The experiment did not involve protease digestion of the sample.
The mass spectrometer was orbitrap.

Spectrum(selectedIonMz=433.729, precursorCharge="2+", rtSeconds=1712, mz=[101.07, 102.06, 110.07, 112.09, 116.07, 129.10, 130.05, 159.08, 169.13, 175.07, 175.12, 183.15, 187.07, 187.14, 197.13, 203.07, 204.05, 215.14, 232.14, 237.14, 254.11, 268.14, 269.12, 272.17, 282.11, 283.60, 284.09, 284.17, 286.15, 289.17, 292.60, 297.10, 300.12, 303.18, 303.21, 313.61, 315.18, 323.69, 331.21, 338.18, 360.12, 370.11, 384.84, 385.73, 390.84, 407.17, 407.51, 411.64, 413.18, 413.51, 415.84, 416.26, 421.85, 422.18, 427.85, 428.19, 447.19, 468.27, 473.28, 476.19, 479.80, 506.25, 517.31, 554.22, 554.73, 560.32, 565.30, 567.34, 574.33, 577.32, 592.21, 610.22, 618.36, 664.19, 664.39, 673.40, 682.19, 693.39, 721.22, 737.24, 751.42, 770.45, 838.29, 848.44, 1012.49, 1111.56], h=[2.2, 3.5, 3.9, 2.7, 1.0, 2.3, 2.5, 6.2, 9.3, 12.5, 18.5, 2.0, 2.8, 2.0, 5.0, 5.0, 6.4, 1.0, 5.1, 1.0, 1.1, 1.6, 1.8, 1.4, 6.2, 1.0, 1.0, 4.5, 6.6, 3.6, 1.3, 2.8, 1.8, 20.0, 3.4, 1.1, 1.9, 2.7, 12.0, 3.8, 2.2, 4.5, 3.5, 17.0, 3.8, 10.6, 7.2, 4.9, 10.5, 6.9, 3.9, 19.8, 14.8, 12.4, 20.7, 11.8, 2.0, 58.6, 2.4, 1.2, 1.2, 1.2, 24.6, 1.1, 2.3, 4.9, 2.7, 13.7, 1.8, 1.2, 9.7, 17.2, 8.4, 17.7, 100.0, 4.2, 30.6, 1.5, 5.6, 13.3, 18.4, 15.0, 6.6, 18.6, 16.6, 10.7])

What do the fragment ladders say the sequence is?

Precursor: m/z 433.729; charge: 2+; neutral mass: 865.443 Da.

We read the y series from the C-terminus, starting from water plus a proton (19.018):
y1 175.12: +156.10 = R
y2 232.14: +57.02 = G
y3 331.21: +99.07 = V
y4 468.27: +137.06 = H
y5 567.34: +99.07 = V
y6 664.39: +97.05 = P
y7 751.42: +87.03 = S
Subtracting the last y ion from MH+: 115.03 = D

b series (read from the N-terminus; start 1.007, a proton):
b2 203.07: +202.06 = a gap that may be A + M, or C + V, or D + S (this step gives no order)
b3 300.12: +97.05 = P

The peptide DSPVHVGR is the match, with a theoretical mass of 865.441 Da.

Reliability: 99%
Explained peaks: {"664.39": "y6", "468.27": "y4", "175.12": "y1", "751.42": "y7", "567.34": "y5", "175.07": "a2", "331.21": "y3", "282.11": "b3-H2O", "232.14": "y2", "203.07": "b2", "284.17": "y5^2+", "110.07": "imm H", "112.09": "imm R-NH3", "300.12": "b3"}